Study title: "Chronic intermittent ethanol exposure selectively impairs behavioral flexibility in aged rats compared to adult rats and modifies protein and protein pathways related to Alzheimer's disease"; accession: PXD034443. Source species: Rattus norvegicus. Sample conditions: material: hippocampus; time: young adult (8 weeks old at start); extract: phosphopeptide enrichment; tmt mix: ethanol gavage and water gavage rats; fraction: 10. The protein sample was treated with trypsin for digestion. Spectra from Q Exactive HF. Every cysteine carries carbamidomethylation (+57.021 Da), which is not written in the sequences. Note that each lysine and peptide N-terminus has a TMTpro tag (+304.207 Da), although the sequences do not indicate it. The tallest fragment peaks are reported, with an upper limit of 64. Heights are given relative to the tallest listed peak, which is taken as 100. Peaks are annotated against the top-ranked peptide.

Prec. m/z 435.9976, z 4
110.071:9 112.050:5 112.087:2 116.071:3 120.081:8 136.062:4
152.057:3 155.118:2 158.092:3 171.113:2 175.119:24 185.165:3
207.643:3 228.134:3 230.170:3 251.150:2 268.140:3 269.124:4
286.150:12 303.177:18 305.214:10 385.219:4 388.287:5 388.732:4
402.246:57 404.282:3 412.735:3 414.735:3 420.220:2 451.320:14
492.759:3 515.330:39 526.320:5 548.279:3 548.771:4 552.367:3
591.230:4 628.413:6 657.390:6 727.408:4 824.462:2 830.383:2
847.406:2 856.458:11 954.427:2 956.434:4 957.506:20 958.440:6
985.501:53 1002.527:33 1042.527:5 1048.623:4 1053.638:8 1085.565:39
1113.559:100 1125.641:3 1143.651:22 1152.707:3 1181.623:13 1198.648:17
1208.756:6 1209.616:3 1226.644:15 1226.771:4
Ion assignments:
Imm-H: 110.071
Imm-R-NH3: 112.087
y1-NH3: 158.092
y1: 175.119
internal VQ: 228.134
y2-NH3: 286.150
y2: 303.177
whole tag: 305.214
y3-NH3: 385.219
y3: 402.246
b4-NH3^2+: 420.220
y4: 515.330
b6-H2O^2+: 548.279
b6-NH3^2+: 548.771
y5: 628.413
b4: 856.458
a5: 957.506
b5: 985.501
a6: 1085.565
b6: 1113.559
a7: 1198.648
b7-NH3: 1209.616
b7: 1226.644
Likeliest peptide: HREEEQLLVQR
Conf.: 0.99
Chemical formula: C68[13C]7H126N22[15N]2O23; Matched intensity: 67%; Bond coverage: 7 of 10; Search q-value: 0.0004; Protein match: Protein bassoon (Bsn, O88778); Position in protein: 2398-2408; Taxon: Rattus norvegicus; Measured neutral mass: 1739.961 Da; Order taken from the database: H1-E4